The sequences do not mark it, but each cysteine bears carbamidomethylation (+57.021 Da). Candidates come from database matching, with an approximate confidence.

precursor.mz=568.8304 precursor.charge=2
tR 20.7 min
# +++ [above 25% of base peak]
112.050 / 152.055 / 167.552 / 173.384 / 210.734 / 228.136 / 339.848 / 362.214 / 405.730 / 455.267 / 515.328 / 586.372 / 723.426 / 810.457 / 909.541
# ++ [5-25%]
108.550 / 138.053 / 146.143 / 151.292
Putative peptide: GGLVSHAAVVAR
P(correct): 90%
Precursor error: +0.0 ppm | Intensity explained: 62% | Bond coverage: 5 of 11 | Protein's organism: Ferrimicrobium acidiphilum
Peak annotations: b3 at 228.136; y7^2+ at 362.214; y8^2+ at 405.730; y9^2+ at 455.267; y5 at 515.328; y6 at 586.372; y7 at 723.426; y8 at 810.457; y9 at 909.541

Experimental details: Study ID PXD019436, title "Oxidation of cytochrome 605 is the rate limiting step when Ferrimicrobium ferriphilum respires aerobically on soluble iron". Origin (species): Ferrimicrobium acidiphilum DSM 19497. Conditions of this sample: strain: DSM 19497; material: cells. Digest: trypsin. Which instrument and fragmentation? Orbitrap Fusion and HCD.